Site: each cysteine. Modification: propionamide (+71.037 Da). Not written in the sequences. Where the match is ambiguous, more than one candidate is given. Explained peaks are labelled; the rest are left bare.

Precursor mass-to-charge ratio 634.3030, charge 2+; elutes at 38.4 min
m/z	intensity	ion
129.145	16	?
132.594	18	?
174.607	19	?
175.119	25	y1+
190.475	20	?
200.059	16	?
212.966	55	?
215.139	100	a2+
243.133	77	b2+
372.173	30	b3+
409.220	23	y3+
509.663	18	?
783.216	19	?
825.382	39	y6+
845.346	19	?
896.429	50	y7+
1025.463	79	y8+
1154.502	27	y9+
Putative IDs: {"IEEACEIYAR": "near certain, 99%"}
PTMs: only the fixed ones
Calculated mass: 1266.5914 Da
Precursor mass error: +0.0 ppm
Share of listed intensity explained: 69%
Protein: Alpha-soluble NSF attachment protein (NAPA, P81125)
Location: 38-47
Stretches of unproven order: C5-I7, Y8-A9

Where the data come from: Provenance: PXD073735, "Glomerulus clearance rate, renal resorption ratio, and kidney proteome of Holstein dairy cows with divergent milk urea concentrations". Sample origin: Bos taurus. Recorded for this sample: strain: German Holstein; material: kidney cortex and medulla; medium: total mixed ration, 15% crude protein. Enzyme used for proteolysis: trypsin. The peptides were measured on Q Exactive HF.